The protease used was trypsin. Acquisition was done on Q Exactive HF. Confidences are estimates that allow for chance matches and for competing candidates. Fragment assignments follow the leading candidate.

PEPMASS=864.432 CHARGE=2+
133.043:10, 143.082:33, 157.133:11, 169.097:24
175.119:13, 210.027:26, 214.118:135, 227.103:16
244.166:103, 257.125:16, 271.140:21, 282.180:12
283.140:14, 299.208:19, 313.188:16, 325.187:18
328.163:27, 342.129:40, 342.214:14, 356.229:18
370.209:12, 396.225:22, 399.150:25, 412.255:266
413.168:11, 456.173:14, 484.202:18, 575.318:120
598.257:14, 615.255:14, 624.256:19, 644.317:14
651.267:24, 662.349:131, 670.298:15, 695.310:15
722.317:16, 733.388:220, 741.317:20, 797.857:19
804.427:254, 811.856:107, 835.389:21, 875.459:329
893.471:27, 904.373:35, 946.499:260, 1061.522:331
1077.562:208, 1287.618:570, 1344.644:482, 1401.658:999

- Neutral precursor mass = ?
  1726.849 Da [(m/z − 1.00728) × 2].

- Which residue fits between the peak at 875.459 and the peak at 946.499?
  The interval measures 71.040 and matches alanine (A), residue mass 71.037.

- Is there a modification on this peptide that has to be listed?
  No reportable modification.

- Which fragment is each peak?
  - 244.166: y2
- 412.255: y4
- 575.318: y5
- 662.349: y6
- 733.388: y7
- 804.427: y8
- 875.459: y9
- 946.499: y10
- 1061.522: y11
- 1287.618: y13
- 644.317: y13++
- 1344.644: y14
- 1401.658: y15
- 143.082: b2
- 214.118: b3
- 835.389: b10-H2O
- 169.097: internal-PA
- 227.103: internal-PE
- 313.188: internal-AALG
- 325.187: internal-LGGP
- 342.129: internal-PED
- 399.150: internal-GPED
- 413.168: internal-PEDA
- 484.202: internal-PEDAA

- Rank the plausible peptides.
  #1 AAALGGPEDAAAASYPAPK 0.99

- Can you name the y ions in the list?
  y2, y4, y5, y6, y7, y8, y9, y10, y11, y13, y14 and y15.

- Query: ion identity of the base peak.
  m/z 1401.658 is due to y15, that is, the last 15 residues (GGPEDAAAASYPAPK), charge 1+.

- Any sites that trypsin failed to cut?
  Zero.

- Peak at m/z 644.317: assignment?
  m/z: 644.317 | Ion: y13++ | Description: the last 13 residues (PEDAAAASYPAPK), charge 2+